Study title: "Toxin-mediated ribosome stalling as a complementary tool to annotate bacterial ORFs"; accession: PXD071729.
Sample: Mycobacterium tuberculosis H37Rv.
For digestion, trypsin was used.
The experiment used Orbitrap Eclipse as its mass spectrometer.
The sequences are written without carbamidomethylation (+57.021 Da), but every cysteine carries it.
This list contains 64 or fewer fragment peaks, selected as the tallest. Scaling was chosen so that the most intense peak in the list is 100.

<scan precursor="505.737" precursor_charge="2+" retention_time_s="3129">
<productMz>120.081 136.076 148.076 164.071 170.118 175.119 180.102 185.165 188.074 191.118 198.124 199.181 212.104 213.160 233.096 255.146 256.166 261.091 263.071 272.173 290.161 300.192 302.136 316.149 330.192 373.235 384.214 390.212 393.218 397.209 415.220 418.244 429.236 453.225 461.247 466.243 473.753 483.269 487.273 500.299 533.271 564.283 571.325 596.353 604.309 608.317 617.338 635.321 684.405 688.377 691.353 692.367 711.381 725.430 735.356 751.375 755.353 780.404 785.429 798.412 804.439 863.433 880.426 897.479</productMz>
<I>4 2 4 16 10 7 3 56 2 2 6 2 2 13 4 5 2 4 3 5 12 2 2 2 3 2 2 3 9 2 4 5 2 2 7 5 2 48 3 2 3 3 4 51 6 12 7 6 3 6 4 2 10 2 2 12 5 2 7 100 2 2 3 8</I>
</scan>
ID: M[Oxidation]DLAEM[Oxidation]LR
Confidence: fairly high, 90%
Molecular formula: C40H71N11O15S2
Calculated mass: 1009.4573 Da
Cleavages seen: 5 of 7
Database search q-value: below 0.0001
Annotated peaks:
y1	175.119
y4	564.283
y5	635.321
y7	863.433
b2	263.071
y5-CH4SO	571.325
y6-CH4SO	684.405
Another precursor seems to contribute: LVSDIPNPR (2+, m/z 505.79): b2 213.160, y2 272.173, b3 300.192, b4 415.220, y4 483.269, y5 596.353, y6 711.381, y7 798.412, y8 897.479